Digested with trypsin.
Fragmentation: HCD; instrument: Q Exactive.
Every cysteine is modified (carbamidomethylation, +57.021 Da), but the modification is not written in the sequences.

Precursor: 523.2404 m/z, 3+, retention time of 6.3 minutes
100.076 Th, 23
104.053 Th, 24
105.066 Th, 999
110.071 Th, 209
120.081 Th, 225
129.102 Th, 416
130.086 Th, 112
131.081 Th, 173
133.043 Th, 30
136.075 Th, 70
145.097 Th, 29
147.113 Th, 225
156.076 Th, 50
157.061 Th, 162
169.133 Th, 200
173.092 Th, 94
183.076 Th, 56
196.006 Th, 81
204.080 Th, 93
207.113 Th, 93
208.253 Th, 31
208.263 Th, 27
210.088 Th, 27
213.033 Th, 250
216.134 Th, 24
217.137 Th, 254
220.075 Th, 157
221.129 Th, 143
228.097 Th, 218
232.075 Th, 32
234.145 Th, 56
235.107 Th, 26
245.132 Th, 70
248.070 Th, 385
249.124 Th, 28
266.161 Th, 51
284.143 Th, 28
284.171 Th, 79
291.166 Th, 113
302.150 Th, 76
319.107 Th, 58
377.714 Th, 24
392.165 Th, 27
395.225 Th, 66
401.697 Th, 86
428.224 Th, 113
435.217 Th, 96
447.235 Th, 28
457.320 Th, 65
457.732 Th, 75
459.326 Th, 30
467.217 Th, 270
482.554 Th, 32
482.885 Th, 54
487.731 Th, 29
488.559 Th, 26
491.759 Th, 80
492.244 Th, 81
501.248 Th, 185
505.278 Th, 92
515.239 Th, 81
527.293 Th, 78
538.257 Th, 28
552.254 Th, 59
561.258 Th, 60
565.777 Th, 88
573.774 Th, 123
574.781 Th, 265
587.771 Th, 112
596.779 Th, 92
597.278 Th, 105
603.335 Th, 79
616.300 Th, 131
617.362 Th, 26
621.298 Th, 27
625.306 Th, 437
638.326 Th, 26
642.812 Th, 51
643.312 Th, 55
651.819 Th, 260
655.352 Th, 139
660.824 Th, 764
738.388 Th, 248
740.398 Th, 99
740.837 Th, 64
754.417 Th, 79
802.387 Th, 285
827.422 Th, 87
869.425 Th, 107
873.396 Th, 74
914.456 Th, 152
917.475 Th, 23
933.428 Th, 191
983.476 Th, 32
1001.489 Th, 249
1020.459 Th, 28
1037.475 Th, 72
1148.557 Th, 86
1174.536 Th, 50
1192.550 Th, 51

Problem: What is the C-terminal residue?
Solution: Lysine [K].

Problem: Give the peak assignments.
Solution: 147.113 y1 +K; 284.171 y2 +H; 447.235 y3 +Y; 603.335 y4 +R; 740.398 y5 +H; 827.422 y6 +S; 914.456 y7 +S; 457.732 y7++; 1001.489 y8 +S; 501.248 y8++; 1148.557 y9 +F; 574.781 y9++; 625.306 y10++ +T; 660.824 y11++ +A; 740.837 y12++ +C; 248.070 b2 +SC; 319.107 b3 +A; 129.102 y1-H2O; 130.086 y1-NH3; 266.161 y2-H2O; 983.476 y8-H2O; 492.244 y8-H2O++; 565.777 y9-H2O++; 616.300 y10-H2O++; 651.819 y11-H2O++; 220.075 a2; 110.071 imm(H); 120.081 imm(F); 133.043 imm(C(cam)); 136.075 imm(Y)

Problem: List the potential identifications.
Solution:
1) SCATFSSSHRYHK (99%)

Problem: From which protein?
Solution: Protein transport protein Sec31A (SEC31A, O94979), residues 59 to 71.

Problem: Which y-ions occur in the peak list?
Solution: y1, y2, y3, y4, y5, y6, y7, y8, y9, y10, y11 and y12.

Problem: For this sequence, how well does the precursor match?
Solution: The expected m/z is 523.2405, making the error -0.2 ppm.